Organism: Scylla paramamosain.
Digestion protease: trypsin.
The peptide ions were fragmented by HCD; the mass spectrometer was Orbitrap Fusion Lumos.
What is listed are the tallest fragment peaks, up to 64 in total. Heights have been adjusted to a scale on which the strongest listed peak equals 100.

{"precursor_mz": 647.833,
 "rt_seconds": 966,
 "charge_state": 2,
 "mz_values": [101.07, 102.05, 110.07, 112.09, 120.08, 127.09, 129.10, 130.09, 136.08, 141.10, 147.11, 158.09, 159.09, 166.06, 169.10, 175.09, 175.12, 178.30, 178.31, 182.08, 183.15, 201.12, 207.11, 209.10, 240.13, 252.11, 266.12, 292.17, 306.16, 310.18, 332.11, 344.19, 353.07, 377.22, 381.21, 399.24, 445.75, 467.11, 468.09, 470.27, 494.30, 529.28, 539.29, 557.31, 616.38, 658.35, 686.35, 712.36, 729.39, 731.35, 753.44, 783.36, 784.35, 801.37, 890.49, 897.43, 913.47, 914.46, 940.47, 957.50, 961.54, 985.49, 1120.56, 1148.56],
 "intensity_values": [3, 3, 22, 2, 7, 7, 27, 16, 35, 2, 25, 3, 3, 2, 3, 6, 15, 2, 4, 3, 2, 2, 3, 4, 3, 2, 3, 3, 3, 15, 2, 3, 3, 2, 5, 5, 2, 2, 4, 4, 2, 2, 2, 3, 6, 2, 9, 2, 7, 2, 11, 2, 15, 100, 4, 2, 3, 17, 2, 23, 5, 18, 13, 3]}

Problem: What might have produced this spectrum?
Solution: RIEASEDIAYK (very high, 99%)

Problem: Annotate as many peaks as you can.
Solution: 102.05 imm. E | 112.09 imm. R-17 | 129.10 y1-18 | 130.09 y1-17 | 136.08 imm. Y | 147.11 y1 | 292.17 y2-18 | 310.18 y2 | 332.11 internal SED | 381.21 y3 | 399.24 b3 | 470.27 b4 | 494.30 y4 | 539.29 b5-18 | 557.31 b5 | 658.35 a6 | 686.35 b6 | 783.36 b7-18 | 784.35 b7-17 | 801.37 b7 | 897.43 b8-17 | 914.46 b8 | 957.50 a9 | 985.49 b9 | 1120.56 a10 | 1148.56 b10

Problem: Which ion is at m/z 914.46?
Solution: Ion: b8. m/z: 914.46. Corresponds to the first 8 residues (RIEASEDI), charge 1+.

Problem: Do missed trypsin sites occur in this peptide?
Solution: Missed sites: 1, after R1.